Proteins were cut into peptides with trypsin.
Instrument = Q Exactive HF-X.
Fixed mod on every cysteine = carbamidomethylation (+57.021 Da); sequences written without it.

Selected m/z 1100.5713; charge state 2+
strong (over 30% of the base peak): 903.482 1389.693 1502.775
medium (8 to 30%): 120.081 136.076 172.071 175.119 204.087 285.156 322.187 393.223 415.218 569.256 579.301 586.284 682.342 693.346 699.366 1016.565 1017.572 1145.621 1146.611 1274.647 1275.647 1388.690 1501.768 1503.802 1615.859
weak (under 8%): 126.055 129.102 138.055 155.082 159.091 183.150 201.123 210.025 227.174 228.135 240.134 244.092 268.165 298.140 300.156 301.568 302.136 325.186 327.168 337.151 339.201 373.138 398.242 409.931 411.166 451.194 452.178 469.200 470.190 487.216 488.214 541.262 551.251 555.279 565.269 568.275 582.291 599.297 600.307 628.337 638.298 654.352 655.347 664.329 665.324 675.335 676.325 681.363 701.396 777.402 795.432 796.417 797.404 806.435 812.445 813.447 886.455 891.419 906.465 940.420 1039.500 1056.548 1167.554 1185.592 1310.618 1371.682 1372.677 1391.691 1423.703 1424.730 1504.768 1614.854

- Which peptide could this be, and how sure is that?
  1) GNISDVLLNEEIPLNWAFR - 0.99

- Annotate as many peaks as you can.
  {"y7": 903.482, "y11": 1388.690, "y8 13C": 1017.572, "y8": 1016.565, "y1": 175.119, "y9": 1145.621, "b6-17": 569.256, "b6": 586.284, "b7-17": 682.342, "y12": 1501.768, "b2": 172.071, "b7": 699.366, "b3": 285.156, "y3": 393.223, "y4": 579.301, "internal-ISDV": 415.218, "y2": 322.187, "imm. F": 120.081, "y10": 1274.647, "y5": 693.346, "b6-18": 568.275, "y7-17": 886.455, "internal-NI": 228.135, "b8-17": 795.432, "y13": 1614.854, "b5-17": 470.190, "internal-SDV": 302.136, "b5-18": 469.200, "b5": 487.216, "internal-IS": 201.123, "b11-17": 1167.554, "b8": 812.445, "y6": 806.435, "b7-18": 681.363, "y5-17": 676.325, "internal-PLN": 325.186, "y11-17": 1371.682, "internal-LL": 227.174, "imm. W": 159.091, "y15-17^2": 906.465, "internal-NE": 244.092}